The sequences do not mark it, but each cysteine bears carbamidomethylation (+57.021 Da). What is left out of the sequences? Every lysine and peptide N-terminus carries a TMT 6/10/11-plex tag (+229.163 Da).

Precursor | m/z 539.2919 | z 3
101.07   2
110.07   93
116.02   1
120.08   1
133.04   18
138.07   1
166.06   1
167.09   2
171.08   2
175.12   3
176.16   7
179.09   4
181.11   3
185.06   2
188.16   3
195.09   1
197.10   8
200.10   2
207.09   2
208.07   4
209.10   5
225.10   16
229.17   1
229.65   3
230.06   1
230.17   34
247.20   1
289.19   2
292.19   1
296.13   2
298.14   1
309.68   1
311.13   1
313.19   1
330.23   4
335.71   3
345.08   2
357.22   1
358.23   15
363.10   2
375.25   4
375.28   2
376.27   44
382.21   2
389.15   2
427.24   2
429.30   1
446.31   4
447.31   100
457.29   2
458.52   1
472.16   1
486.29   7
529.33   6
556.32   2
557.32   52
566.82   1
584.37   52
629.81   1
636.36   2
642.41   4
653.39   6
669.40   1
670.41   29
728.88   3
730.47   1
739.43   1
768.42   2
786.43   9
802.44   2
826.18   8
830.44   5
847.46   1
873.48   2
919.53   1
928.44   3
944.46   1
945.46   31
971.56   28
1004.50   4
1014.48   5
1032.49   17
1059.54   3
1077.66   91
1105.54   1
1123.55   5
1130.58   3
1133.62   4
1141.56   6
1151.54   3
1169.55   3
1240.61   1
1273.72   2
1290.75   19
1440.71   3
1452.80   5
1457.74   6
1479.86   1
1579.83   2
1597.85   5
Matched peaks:
447.31  y2+
110.07  imm. H
557.32  b3+
584.37  y3+
376.27  y1+
230.17  tag ion
945.46  b6+
670.41  b4+
133.04  imm. C(cam)
1032.49  b7+
225.10  int(SH)
358.23  b1+
786.43  y5+
197.10  int(SH-CO)
486.29  b2+
1141.56  a8+
653.39  y4-H2O+
529.33  a3+
1014.48  b7-H2O+
209.10  int(HA)
830.44  b5+
642.41  a4+
330.23  a1+
1004.50  a7+
1169.55  b8+
1059.54  y7+
1151.54  b8-H2O+
1130.58  y8+
928.44  b6-NH3+
181.11  int(HA-CO)
363.10  int(CDS)
802.44  a5+
296.13  int(SHA)
768.42  y5-H2O+
207.09  int(SH-H2O)
101.07  imm. Q
200.10  int(QA)
345.08  int(CDS-H2O)
389.15  int(LCD)
313.19  int(QAL)
429.30  y2-H2O+
Best hit: QQALCDSHAK (99%)
PTMs: only the fixed ones
Molecular formula: C62[13C]8H116N18[15N]2O21S
Theoretical neutral mass: 1614.8554 Da
Precursor mass error: -0.9 ppm
Matched intensity: 69%
Bonds covered: 9 of 9
Taxon: Nematostella vectensis
Measured neutral mass: 1614.854 Da
Order not fixed by the main ion series: none

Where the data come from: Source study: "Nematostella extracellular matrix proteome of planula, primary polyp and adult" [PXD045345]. Species sampled: Nematostella vectensis. Conditions of this sample: material: decellularized mesoglea (extracellular matrix). Proteins were cut into peptides with trypsin. Recorded on Q Exactive.